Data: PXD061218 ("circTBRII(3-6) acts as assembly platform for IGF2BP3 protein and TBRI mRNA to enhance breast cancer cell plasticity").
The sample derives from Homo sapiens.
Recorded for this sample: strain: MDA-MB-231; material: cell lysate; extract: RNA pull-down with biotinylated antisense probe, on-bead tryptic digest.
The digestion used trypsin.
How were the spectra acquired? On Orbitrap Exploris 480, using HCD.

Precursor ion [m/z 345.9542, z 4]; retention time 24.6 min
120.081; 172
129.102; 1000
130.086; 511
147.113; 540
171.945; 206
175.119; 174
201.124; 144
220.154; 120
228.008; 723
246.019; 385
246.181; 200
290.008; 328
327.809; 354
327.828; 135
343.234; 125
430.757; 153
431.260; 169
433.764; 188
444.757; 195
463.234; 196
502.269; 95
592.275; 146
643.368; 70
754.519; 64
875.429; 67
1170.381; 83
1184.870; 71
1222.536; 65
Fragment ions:
y1 +K 147.113
y2 +V 246.181
y3 +P 343.234
b2^2 +KK 129.102
b7^2 433.764
y1-NH3 130.086
Likeliest peptide: KKRPLENDGPVK
Assignment confidence: fairly high, 90%
Theoretical neutral mass: 1379.7885 Da | Precursor error: -0.6 ppm | Matched intensity: 38% | Cleavages seen: 5 of 11 | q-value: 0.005 | Protein: DNA mismatch repair protein Msh3 (MSH3, P20585) | Species: Homo sapiens | Precursor neutral mass: 1379.788 Da | Order taken from the database: R3-N7, D8-G9